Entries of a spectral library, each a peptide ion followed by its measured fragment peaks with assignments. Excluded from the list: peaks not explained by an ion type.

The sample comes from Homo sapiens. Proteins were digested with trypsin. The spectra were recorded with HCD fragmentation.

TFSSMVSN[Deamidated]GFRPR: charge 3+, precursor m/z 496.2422
834.420=8 "y7"
817.400=14 "y7-NH3"
816.411=7 "y7-H2O"
730.367=7 "y6-NH3"
632.363=11 "y5"
619.802=37 "y11++"
576.285=15 "y10++"
532.770=10 "y9++"
467.249=11 "y8++"
417.715=9 "y7++"
374.199=14 "y6++"
316.685=66 "y5++"
306.112=6 "int SSM"
288.101=11 "int SSM-H2O"
272.172=10 "y2"
249.124=12 "b2"
221.129=100 "a2"
175.120=13 "y1"
120.081=48 "imm(F)"
104.053=19 "imm(M)"
Conf.: 99%

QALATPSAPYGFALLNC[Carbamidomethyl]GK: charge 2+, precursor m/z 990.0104
1495.741=82 "y14 isotope"
1494.740=79 "y14"
1310.657=16 "y12"
1239.618=100 "y11"
979.501=26 "y9"
775.413=31 "y7"
704.375=36 "y6"
649.333=31 "int PYGFAL"
591.291=41 "y5"
536.249=24 "int PYGFA"
478.207=43 "y4"
468.243=19 "b5-NH3"
467.261=20 "b5-H2O"
461.180=15 "y4-NH3"
384.224=30 "b4"
367.197=20 "b4-NH3"
366.213=28 "b4-H2O"
364.164=32 "y3"
313.187=85 "b3"
296.160=59 "b3-NH3"
295.176=24 "b3-H2O"
256.129=17 "int PSA"
238.118=20 "int PSA-H2O"
200.103=63 "b2"
185.128=18 "int AL"
182.092=23 "b2-H2O"
173.092=14 "int AT"
172.108=31 "a2"
155.081=26 "int AT-H2O"
Conf.: 99%

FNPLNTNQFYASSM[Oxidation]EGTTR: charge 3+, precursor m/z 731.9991
1265.545=26 "y11"
1118.474=57 "y10"
1076.517=26 "b9"
1059.486=21 "b9-NH3"
966.942=21 "y17++"
955.413=100 "y9"
929.449=31 "b8"
891.412=35 "y9-CH4SO"
884.375=88 "y8"
797.349=39 "y7"
710.305=32 "y6"
668.335=26 "int PLNTNQ"
563.277=31 "y5"
434.236=42 "y4"
325.187=26 "int NPL"
262.118=76 "b2"
228.134=30 "int LN"
175.119=23 "y1"
Conf.: 99%

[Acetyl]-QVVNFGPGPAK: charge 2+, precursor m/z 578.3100
985.545=36 "y10"
968.522=4 "y10-NH3"
886.476=49 "y9"
869.444=4 "y9-NH3"
787.408=66 "y8"
770.380=9 "y8-NH3"
673.365=30 "y7"
630.324=4 "b5"
526.298=40 "y6"
469.276=32 "y5"
372.224=6 "y4"
369.215=7 "b3"
323.171=5 "int PGPA"
315.202=11 "y3"
313.187=5 "int VVN"
270.144=46 "b2"
214.118=4 "int VN"
199.144=7 "int VV"
171.149=14 "int VV-CO"
171.076=100 "b1"
147.113=4 "y1"
143.081=17 "a1"
129.102=5 "y1-H2O"
Conf.: 99%